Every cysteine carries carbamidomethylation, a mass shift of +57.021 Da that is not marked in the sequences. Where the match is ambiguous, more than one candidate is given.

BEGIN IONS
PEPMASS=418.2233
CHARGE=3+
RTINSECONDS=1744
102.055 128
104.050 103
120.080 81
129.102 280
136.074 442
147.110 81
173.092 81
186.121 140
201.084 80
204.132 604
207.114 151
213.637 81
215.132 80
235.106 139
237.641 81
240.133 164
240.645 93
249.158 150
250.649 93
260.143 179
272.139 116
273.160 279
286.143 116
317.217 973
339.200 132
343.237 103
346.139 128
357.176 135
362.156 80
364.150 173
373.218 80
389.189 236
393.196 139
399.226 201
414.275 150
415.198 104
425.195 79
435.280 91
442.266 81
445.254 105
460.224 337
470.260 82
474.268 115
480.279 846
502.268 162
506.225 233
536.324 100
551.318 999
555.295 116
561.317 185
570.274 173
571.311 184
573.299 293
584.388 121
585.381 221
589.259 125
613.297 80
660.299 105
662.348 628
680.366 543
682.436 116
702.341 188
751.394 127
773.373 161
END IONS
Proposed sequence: MKELAEAYLGK (0.50); alternatively MKEIAEAYLGK (0.50)
Peak labels under the best match: imm E at 102.055; imm M at 104.050; y1-H2O+ at 129.102; imm Y at 136.074; AE-CO internal at 173.092; AE internal at 201.084; y2+ at 204.132; AY-CO internal at 207.114; AY internal at 235.106; y4++ at 240.645; b2+ at 260.143; y3+ at 317.217; EAY-H2O internal at 346.139; EAY internal at 364.150; b3+ at 389.189; KELA internal at 442.266; b8-NH3++ at 460.224; y4+ at 480.279; b4+ at 502.268; y5+ at 551.318; b5-H2O+ at 555.295; y10++ at 561.317; b5+ at 573.299; y6-H2O+ at 662.348; y6+ at 680.366; b6+ at 702.341; y7+ at 751.394; b7+ at 773.373

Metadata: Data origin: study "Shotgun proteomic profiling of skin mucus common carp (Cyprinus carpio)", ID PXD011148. The sample comes from Cyprinus carpio. Experimental condition: material: skin mucus; treatment: Ichthyophthirius multifiliis exposure by cohabitation; time: 1 day post-exposure; group: exposed 1 day. The peptides come from proteins digested with trypsin. Which instrument? TripleTOF 5600.